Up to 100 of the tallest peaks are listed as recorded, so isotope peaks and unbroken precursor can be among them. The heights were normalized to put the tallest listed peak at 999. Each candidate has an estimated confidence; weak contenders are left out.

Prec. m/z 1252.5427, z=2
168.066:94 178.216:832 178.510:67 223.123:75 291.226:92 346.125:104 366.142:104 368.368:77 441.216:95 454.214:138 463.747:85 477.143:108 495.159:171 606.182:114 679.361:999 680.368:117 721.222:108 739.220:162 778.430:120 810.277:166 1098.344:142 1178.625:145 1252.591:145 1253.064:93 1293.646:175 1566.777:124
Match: C[Pyro-carbamidomethyl]SYTEDAQC[Carbamidomethyl]IDGTIEVPKC[Carbamidomethyl]FK
ID confidence: doubtful
Neutral mass: 2503.071 Da
Peak labels:
346.125,int TED
454.214,y3
477.143,b4-H2O
495.159,b4
606.182,b5-H2O
679.361,y5
680.368,y5 isotope
721.222,b6-H2O
739.220,b6
778.430,y6
810.277,b7
1098.344,b9
1178.625,y10
1293.646,y11
1566.777,y13

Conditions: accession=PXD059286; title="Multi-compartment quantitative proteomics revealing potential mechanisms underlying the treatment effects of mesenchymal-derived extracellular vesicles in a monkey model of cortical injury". organism=Macaca mulatta. Recorded for this sample: material: depleted plasma; health: cortical injury of primary motor cortex; time: 14 days after injury (before second infusion). Proteolysis was carried out with trypsin. Spectra were acquired by HCD fragmentation; the instrument was Orbitrap Fusion Lumos.